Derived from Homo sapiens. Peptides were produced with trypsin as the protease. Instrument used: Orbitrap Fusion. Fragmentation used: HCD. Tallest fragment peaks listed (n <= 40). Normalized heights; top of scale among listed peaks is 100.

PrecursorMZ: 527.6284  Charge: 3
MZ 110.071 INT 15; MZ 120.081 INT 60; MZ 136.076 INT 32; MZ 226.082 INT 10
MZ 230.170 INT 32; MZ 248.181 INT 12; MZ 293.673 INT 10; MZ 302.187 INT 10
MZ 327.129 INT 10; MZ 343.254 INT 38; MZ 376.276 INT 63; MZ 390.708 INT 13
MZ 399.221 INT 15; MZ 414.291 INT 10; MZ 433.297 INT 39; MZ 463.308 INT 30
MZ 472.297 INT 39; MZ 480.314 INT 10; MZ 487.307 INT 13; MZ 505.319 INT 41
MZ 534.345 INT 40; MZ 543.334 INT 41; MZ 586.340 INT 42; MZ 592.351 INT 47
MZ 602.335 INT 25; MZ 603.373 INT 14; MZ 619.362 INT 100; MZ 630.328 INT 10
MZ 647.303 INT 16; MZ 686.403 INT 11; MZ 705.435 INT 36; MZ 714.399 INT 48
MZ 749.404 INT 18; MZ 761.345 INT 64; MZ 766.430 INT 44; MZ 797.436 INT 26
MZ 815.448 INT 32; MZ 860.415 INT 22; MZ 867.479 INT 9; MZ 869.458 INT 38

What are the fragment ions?
376.28 y1+ | 505.32 y2+ | 619.36 y3+ | 766.43 y4+ | 867.48 y5+ | 343.25 b1+ | 472.30 b2+ | 586.34 b3+ | 714.40 b4+ | 815.45 b5+ | 487.31 y2-H2O+ | 602.34 y3-NH3+ | 749.40 y4-NH3+ | 797.44 b5-H2O+ | 686.40 a4+ | 120.08 imm(F) | 230.17 tag ion

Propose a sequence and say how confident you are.
(+229.16)-IENQTFNEK(+229.16) - very strong

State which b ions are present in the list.
b1, b2, b3, b4 and b5.

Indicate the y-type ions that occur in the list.
y1, y2, y3, y4 and y5.